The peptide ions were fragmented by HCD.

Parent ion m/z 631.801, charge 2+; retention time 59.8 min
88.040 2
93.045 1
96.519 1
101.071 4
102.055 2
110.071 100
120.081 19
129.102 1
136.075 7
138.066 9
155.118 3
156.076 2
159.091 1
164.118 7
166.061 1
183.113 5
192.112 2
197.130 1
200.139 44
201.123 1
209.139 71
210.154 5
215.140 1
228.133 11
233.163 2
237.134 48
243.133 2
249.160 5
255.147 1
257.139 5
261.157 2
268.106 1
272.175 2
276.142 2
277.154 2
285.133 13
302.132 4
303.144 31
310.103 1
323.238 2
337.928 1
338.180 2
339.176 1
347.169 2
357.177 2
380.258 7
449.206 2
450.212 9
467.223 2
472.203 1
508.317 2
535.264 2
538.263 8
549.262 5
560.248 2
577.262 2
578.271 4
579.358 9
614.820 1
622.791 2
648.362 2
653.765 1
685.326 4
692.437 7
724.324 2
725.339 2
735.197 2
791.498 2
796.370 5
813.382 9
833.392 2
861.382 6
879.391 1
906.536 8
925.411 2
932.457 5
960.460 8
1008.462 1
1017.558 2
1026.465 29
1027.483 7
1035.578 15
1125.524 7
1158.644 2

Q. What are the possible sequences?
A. HVTEAFQFHF
P(correct): 99%

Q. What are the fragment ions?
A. 101.071 -> immonium Q; 102.055 -> immonium E; 110.071 -> immonium H; 120.081 -> immonium F; 183.113 -> VT-H2O internal; 201.123 -> VT internal; 209.139 -> a2; 237.134 -> b2; 285.133 -> y2-H2O; 302.132 -> TEA internal; 303.144 -> y2; 338.180 -> b3; 347.169 -> AFQ internal; 449.206 -> b4-H2O; 450.212 -> y3; 467.223 -> b4; 538.263 -> b5; 549.262 -> b9++; 578.271 -> y4; 622.791 -> p-H2O++; 685.326 -> b6; 725.339 -> y5; 796.370 -> y6; 813.382 -> b7; 925.411 -> y7; 932.457 -> a8; 960.460 -> b8; 1008.462 -> y8-H2O; 1026.465 -> y8; 1125.524 -> y9

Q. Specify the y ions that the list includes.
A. y2, y3, y4, y5, y6, y7, y8 and y9.

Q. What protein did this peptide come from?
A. D-3-phosphoglycerate dehydrogenase (PHGDH, O43175), residues 524 to 533.

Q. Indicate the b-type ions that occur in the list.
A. b2, b3, b4, b5, b6, b7, b8 and b9.

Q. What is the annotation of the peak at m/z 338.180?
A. mz=338.180; ion=b3; description=the first 3 residues (HVT), charge 1+